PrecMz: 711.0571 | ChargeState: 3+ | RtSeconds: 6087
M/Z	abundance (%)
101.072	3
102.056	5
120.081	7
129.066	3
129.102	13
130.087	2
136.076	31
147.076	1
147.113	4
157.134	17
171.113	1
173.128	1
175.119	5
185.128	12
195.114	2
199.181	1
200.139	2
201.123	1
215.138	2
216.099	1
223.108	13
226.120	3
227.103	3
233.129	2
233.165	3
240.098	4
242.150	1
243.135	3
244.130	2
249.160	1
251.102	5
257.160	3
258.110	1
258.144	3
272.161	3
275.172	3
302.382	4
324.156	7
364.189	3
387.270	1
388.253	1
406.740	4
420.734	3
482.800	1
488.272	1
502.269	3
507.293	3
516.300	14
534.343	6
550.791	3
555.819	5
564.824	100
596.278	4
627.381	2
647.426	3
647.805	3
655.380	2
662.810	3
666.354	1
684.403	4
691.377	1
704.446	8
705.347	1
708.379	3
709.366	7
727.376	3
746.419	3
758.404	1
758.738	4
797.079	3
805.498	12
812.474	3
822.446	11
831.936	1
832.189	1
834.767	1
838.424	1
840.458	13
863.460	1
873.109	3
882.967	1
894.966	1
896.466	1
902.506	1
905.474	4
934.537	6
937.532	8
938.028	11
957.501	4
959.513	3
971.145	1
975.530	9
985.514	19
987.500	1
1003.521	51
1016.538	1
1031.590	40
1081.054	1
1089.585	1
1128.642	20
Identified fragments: y(1) +R = 175.119, y(3) +LV = 387.270, y(4) +F = 534.343, y(5) +L = 647.426, y(6) +G = 704.446, y(7) +T = 805.498, y(8) +E = 934.537, y(9) +P = 1031.590, y(9)++ = 516.300, y(10) +P = 1128.642, y(10)++ = 564.824, y(16)++ = 937.532, b(2) +EQ = 258.110, b(6) = 727.376, b(6)++ = 364.189, b(7) +L = 840.458, b(7)++ = 420.734, b(8) +Y = 1003.521, b(8)++ = 502.269, b(9)++ +P = 550.791, y(2)-NH3 = 257.160, y(9)-H2O++ = 507.293, y(10)-H2O++ = 555.819, b(2)-H2O = 240.098, b(5)-H2O = 596.278, b(6)-H2O = 709.366, b(7)-H2O = 822.446, b(8)-H2O = 985.514, a(1) = 102.056, a(8) = 975.530, internal GL = 171.113, internal PP = 195.114, internal PE = 227.103, internal TGL = 272.161, internal PPE = 324.156, immonium Q = 101.072, immonium F = 120.081, immonium Y = 136.076, y(16)++ isotope = 938.028
Shortlist:
1. EQAERLLYPPETGLFLVR 99%
PTMs: none
Elemental formula: C98H155N25O28
Explained intensity: 71%
Observed mass: 2130.149 Da
Residues whose order the peaks leave open: E1-Q2, A3-L6, L16-V17

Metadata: Organism of origin: Homo sapiens. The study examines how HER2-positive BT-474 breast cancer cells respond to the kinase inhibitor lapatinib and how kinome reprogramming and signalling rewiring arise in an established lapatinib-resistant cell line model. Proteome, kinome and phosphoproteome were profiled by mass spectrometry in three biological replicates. Sample details: material: cultured breast cancer cells; fraction: 01. Digest: trypsin. Dissociation method: HCD.